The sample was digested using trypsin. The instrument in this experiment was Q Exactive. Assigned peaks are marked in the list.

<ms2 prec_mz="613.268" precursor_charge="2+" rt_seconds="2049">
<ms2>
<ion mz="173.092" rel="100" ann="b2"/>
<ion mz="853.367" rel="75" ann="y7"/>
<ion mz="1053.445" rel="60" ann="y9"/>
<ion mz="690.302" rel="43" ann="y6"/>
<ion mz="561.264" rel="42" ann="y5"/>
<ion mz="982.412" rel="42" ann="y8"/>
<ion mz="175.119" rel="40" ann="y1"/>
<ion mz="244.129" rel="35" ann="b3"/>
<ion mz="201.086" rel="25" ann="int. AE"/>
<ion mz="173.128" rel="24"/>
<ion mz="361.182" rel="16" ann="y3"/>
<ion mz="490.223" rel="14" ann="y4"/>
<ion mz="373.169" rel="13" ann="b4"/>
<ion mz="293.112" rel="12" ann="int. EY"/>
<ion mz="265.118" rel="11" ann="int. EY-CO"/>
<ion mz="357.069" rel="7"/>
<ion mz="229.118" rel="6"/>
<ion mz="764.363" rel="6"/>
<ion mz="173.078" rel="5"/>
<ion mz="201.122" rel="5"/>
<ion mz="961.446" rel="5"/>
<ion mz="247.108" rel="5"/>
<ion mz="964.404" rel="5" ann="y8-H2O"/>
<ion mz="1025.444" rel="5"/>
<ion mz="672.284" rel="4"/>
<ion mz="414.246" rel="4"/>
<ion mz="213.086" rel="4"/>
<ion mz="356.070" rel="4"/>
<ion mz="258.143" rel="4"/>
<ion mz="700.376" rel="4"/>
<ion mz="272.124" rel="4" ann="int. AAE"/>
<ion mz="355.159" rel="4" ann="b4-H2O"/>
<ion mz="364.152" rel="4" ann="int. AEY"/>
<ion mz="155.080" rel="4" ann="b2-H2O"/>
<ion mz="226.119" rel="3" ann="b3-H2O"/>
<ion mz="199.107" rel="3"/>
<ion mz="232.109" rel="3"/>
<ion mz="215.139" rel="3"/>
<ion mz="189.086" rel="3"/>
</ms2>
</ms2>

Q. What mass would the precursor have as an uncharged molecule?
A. The m/z less the proton mass (1.00728), all multiplied by 2, is 1224.521 Da.

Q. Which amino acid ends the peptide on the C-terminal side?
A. R, arginine.

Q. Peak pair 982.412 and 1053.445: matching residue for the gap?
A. Delta = 71.033; match: alanine (A) (residue mass 71.037).

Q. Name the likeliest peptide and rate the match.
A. TAAEYEAEADR 99%

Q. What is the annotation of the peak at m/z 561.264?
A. Peak at m/z 561.264, assigned y5: the last 5 residues (AEADR), charge 1+.